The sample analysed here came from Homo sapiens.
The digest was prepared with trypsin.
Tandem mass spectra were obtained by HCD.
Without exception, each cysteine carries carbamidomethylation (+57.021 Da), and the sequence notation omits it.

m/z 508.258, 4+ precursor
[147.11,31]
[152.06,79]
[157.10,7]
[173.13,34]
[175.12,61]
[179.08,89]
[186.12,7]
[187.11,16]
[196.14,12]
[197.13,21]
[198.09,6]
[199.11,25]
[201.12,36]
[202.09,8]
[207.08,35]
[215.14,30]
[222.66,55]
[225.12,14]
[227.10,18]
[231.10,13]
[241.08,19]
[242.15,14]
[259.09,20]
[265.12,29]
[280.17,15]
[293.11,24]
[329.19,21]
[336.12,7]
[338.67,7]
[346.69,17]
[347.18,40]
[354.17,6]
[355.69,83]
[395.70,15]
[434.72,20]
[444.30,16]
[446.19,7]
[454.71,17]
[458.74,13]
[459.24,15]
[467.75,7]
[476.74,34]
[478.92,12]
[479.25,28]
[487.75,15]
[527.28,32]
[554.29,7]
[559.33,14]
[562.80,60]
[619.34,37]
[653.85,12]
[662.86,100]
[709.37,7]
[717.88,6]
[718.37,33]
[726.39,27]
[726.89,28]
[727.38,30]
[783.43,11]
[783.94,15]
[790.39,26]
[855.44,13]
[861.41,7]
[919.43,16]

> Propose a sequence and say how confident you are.
(carb)-YEELQSLAGKHGDDLRR
Certainty: very strong

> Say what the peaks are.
{"173.13": "internal SL-CO", "175.12": "y1+", "179.08": "a1+", "186.12": "internal GK", "201.12": "internal SL", "207.08": "b1+", "222.66": "y3++", "231.10": "internal EE-CO", "241.08": "internal EE-H2O", "242.15": "internal LQ", "259.09": "internal EE", "280.17": "y4++", "336.12": "b2+", "434.72": "y7++", "444.30": "y3+", "527.28": "y9++", "554.29": "y10-NH3++", "559.33": "y4+", "562.80": "y10++", "619.34": "y11++", "653.85": "y12-H2O++", "662.86": "y12++", "717.88": "y13-H2O++", "718.37": "y13-NH3++", "726.89": "y13++", "727.38": "y13++ iso1", "783.43": "y14++"}

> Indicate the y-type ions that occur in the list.
y1, y3, y4, y7, y9, y10, y11, y12, y13 and y14.

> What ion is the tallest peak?
The ion at m/z 662.86 is y12++, corresponding to the last 12 residues (SLAGKHGDDLRR), charge 2+.

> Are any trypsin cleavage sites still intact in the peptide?
Uncut after K10 and R16; total 2.